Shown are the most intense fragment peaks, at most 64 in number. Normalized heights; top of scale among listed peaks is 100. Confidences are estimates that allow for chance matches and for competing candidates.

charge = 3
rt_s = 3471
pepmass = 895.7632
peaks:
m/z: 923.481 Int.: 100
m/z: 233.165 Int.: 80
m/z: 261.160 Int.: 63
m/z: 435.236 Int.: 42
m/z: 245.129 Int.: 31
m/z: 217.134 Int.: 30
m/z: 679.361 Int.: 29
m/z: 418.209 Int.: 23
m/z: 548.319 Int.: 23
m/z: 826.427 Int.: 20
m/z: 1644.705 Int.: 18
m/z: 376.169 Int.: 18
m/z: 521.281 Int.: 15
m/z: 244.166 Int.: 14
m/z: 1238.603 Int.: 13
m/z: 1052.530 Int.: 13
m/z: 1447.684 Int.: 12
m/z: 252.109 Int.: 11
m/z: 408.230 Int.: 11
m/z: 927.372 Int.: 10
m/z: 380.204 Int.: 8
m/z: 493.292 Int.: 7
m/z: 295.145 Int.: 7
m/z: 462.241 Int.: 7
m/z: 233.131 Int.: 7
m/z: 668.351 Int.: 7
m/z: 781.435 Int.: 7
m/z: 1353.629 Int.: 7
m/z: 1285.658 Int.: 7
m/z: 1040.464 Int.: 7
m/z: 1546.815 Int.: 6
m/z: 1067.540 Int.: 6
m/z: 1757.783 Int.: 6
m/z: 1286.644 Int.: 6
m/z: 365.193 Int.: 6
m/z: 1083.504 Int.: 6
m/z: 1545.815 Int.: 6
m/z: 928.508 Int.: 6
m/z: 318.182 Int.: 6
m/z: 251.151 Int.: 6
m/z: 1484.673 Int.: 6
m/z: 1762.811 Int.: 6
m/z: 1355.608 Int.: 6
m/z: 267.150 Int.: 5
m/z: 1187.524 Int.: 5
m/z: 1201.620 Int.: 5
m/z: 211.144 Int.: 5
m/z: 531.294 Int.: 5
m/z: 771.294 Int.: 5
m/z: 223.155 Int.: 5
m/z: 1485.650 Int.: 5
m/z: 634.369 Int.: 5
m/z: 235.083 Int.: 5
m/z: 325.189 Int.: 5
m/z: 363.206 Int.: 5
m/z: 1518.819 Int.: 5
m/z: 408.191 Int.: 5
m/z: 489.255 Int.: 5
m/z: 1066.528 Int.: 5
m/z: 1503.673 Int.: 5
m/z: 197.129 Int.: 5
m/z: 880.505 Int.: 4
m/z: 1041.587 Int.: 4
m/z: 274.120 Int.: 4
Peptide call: LFFLGVNHIC[+57.0215]MDWEPFMLPYR
Certainty: confident
Could also be: nothing close
Modified residues: carbamidomethylation on C10
Chemical formula: C128H181N29O29S3
Calculated mass: 2684.2742 Da
Share of listed intensity explained: 77%
Bond coverage: 13 of 20
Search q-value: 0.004
Precursor neutral mass: 2684.268 Da
Specificity: one end was not made by the enzyme
Fragment assignments: [(211.144, "internal LP"), (217.134, "internal PF-CO"), (223.155, "internal HI-CO"), (233.165, "a2"), (245.129, "internal PF"), (251.151, "internal HI"), (252.109, "internal NH"), (261.160, "b2"), (267.150, "internal FF-CO"), (274.120, "internal IC[+57.0215]"), (295.145, "internal FF"), (318.182, "internal FLG"), (365.193, "internal NHI"), (376.169, "internal PFM"), (408.230, "b3"), (418.209, "y3-NH3"), (435.236, "y3"), (462.241, "y7++"), (489.255, "internal PFML"), (531.294, "y4-NH3"), (548.319, "y4"), (679.361, "y5"), (826.427, "y6"), (923.481, "y7"), (928.508, "b8"), (1041.587, "b9"), (1052.530, "y8"), (1201.620, "b10"), (1238.603, "y9"), (1353.629, "y10"), (1447.684, "b12"), (1484.673, "y11"), (1644.705, "y12"), (1757.783, "y13"), (1762.811, "b14")]

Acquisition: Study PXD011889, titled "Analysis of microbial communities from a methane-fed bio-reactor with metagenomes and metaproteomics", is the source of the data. Microbial communities from a methane-fed bioreactor using selenate as the electron acceptor were studied to link community members to methane oxidation and selenate reduction. Metagenomes from biological replicates served as the protein database for metaproteomic detection of expressed proteins. Sample conditions: organism: bioreactor microbial community (Methylocystis, Pseudoxanthomonas, Meiothermus); treatment: methane with selenate as electron acceptor. The sample was digested using trypsin. Acquisition details: instrument Q Exactive Plus, fragmentation HCD.